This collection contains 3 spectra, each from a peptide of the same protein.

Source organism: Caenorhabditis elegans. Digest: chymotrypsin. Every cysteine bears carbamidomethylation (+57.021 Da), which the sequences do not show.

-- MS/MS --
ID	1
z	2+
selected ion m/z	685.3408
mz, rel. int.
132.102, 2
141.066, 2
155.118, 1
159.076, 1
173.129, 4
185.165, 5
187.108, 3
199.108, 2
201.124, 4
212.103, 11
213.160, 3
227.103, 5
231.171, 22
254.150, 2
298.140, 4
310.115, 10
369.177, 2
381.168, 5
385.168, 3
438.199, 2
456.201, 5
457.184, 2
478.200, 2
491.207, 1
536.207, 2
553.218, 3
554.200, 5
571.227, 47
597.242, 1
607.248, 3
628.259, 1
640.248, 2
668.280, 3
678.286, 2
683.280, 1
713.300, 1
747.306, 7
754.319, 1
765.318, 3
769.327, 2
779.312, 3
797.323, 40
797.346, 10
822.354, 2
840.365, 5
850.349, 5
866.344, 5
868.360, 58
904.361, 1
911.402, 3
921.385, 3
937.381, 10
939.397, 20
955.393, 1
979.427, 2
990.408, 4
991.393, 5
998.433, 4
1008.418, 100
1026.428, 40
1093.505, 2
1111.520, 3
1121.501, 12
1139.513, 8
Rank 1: NFHGDPEAASIVL (0.99)
Interpreted peaks: 132.102 -> y1, 141.066 -> int(AS-H2O), 159.076 -> int(AS), 173.129 -> int(SI-CO), 199.108 -> int(PE-CO), 201.124 -> int(SI), 213.160 -> y2-H2O, 227.103 -> int(PE), 231.171 -> y2, 298.140 -> int(PEA), 310.115 -> int(HGD), 369.177 -> int(PEAA), 381.168 -> b3-H2O, 456.201 -> b4, 457.184 -> int(FHGD), 553.218 -> b5-H2O, 554.200 -> b5-NH3, 571.227 -> b5, 668.280 -> b6, 769.327 -> a7, 779.312 -> b7-H2O, 797.323 -> b7, 840.365 -> a8, 850.349 -> b8-H2O, 868.360 -> b8, 911.402 -> a9, 921.385 -> b9-H2O, 939.397 -> b9, 998.433 -> a10, 1008.418 -> b10-H2O, 1026.428 -> b10, 1111.520 -> a11, 1121.501 -> b11-H2O, 1139.513 -> b11

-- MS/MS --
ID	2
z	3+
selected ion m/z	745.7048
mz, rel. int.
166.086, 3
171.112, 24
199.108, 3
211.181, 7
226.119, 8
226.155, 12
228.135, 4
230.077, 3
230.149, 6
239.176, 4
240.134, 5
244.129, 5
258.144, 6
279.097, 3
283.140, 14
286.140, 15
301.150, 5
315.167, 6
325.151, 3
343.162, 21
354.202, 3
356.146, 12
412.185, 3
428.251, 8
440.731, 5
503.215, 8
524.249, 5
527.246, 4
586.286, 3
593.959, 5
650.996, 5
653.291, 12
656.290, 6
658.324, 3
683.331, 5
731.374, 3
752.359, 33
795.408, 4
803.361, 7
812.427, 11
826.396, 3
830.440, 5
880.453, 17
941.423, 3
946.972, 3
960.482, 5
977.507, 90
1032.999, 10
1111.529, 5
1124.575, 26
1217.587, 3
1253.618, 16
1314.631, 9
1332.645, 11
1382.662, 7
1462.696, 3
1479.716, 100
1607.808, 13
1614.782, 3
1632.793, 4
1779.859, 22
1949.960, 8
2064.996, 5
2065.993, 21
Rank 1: GIDGIGDKPEEFPKVERSDF (0.99)
Interpreted peaks: 166.086 -> y1, 171.112 -> b2, 226.155 -> int(KP), 228.135 -> int(GIG), 244.129 -> int(DK), 258.144 -> a3, 286.140 -> b3, 301.150 -> int(GDK), 315.167 -> a4, 325.151 -> b4-H2O, 343.162 -> b4, 356.146 -> int(PEE), 440.731 -> y7^2, 503.215 -> int(PEEF), 524.249 -> y4, 653.291 -> y5, 752.359 -> y6, 795.408 -> y13-H2O^2, 880.453 -> y7, 946.972 -> y16^2, 960.482 -> y8-NH3, 977.507 -> y8, 1032.999 -> y18^2, 1111.529 -> b11, 1124.575 -> y9, 1253.618 -> y10, 1382.662 -> y11, 1462.696 -> y12-NH3, 1479.716 -> y12, 1607.808 -> y13, 1779.859 -> y15, 1949.960 -> y17, 2064.996 -> y18

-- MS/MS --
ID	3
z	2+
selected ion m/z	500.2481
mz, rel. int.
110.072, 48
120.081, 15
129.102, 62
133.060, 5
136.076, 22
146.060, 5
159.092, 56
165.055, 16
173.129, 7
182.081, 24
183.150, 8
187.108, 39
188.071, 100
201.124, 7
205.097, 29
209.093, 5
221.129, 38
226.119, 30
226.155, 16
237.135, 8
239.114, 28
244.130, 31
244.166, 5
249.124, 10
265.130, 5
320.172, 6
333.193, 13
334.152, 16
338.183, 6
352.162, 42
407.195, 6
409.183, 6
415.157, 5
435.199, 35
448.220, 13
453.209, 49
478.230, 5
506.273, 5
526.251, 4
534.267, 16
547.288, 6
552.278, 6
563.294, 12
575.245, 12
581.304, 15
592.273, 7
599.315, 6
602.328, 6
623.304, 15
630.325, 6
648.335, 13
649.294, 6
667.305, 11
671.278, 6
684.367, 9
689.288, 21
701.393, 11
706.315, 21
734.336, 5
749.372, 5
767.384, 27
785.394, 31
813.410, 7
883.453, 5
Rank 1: DVHTVDKW (0.99)
Interpreted peaks: 110.072 -> imm H, 159.092 -> imm W, 173.129 -> int(TV-CO), 187.108 -> a2, 201.124 -> int(TV), 205.097 -> y1, 237.135 -> int(VH), 239.114 -> int(HT), 244.130 -> int(DK), 320.172 -> int(VHT-H2O), 333.193 -> y2, 338.183 -> int(VHT), 352.162 -> b3, 435.199 -> b4-H2O, 448.220 -> y3, 453.209 -> b4, 534.267 -> b5-H2O, 547.288 -> y4, 552.278 -> b5, 630.325 -> y5-H2O, 648.335 -> y5, 649.294 -> b6-H2O, 667.305 -> b6, 767.384 -> y6-H2O, 785.394 -> y6

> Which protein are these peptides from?
Nucleoside hydrolase (Y43F8C.13, Q9XWN7).

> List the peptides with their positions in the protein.
GIDGIGDKPEEFPKVERSDF (88-107), NFHGDPEAASIVL (178-190), DVHTVDKW (319-326).

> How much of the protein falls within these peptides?
12% (41 of 338 residues).